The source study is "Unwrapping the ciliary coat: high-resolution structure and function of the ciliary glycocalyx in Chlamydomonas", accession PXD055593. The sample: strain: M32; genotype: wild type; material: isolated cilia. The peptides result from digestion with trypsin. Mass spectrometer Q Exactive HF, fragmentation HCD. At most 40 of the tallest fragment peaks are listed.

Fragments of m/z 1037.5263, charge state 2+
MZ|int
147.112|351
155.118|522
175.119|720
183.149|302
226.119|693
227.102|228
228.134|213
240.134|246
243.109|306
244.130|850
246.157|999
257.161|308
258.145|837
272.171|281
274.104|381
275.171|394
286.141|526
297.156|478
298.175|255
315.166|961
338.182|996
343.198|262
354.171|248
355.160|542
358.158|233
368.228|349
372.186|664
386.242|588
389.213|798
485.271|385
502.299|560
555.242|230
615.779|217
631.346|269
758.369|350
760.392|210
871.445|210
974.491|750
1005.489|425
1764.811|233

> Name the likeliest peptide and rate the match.
KDAVATGDIEGASVEELNQK, probability 0.95

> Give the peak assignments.
  147.112 y1+
  226.119 b2-H2O+
  227.102 b2-NH3+
  228.134 int(LN)
  243.109 int(NQ)
  244.130 b2+
  257.161 y2-H2O+
  258.145 y2-NH3+
  274.104 int(TGD)
  275.171 y2+
  286.141 int(DAV)
  297.156 b3-H2O+
  315.166 b3+
  343.198 int(AVAT)
  358.158 int(DIE)
  372.186 y3-NH3+
  389.213 y3+
  485.271 b5+
  502.299 y4+
  631.346 y5+
  758.369 b8+
  760.392 y6+
  871.445 b9+

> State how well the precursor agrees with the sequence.
Computed m/z 1037.5186, giving +7.4 ppm error.